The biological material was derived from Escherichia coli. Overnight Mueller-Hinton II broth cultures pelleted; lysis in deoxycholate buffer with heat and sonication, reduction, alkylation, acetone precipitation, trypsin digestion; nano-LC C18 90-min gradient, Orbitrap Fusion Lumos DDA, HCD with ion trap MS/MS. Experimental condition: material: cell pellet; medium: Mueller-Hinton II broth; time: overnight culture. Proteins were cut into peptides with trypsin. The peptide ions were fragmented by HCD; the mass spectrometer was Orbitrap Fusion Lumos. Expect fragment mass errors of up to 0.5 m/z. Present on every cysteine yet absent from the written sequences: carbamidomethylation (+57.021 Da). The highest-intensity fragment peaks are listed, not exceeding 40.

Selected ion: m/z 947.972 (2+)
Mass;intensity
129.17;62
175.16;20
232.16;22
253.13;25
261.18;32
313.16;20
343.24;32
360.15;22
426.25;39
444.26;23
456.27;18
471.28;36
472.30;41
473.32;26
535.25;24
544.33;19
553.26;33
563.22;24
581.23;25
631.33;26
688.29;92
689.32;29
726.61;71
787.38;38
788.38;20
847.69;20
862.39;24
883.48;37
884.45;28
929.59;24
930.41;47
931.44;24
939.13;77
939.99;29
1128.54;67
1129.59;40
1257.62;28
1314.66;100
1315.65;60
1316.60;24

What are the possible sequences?
EAKDHGEGGNLVGSALQGR
Probability correct: 0.99

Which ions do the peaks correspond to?
175.16: y1, 232.16: y2, 360.15: y3, 426.25: b4-H2O, 444.26: b4, 456.27: y4-NH3, 544.33: y5, 553.26: a5, 563.22: b5-H2O, 581.23: b5, 631.33: y6, 688.29: y7, 689.32: y7 M+1, 726.61: y15++, 787.38: y8, 788.38: y8 M+1, 883.48: y18++ or y9-NH3, 939.13: parent-H2O++, 1128.54: y12, 1129.59: y12 M+1, 1257.62: y13, 1314.66: y14, 1315.65: y14 M+1

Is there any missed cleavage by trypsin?
The peptide has 1, after K3.

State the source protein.
Orotate phosphoribosyltransferase (pyrE, Q8XD99), residues 101 to 119.

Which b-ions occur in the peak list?
b4 and b5.

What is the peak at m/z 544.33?
The peak at m/z 544.33 is the ion y5, which here means the last 5 residues (ALQGR), charge 1+.